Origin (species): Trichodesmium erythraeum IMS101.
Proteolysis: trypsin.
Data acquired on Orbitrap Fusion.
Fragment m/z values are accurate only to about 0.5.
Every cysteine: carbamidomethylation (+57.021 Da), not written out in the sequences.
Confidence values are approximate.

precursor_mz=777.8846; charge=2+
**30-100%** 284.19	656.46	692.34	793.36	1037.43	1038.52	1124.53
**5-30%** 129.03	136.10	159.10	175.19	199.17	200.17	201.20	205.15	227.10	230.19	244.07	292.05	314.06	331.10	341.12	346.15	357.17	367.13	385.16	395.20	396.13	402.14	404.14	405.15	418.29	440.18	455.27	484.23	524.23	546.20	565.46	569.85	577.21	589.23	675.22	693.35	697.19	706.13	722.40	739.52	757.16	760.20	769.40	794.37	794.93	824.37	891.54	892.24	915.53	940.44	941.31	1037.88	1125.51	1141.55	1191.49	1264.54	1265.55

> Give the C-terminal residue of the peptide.
That is arginine (R).

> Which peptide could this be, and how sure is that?
LLGM(ox)SPFTPAEGYR (prob. 99%)

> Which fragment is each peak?
136.10 → imm(Y)
175.19 → y1
199.17 → a2
227.10 → b2
284.19 → b3
395.20 → y3
524.23 → y4
692.34 → y6
693.35 → y6 13C
793.36 → y7
794.37 → y7 13C
940.44 → y8
941.31 → y8 13C
1037.43 → y9
1124.53 → y10
1125.51 → y10 13C

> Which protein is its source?
N-acetyltransferase (Tery_4569, Q10W29), residues 107 to 120.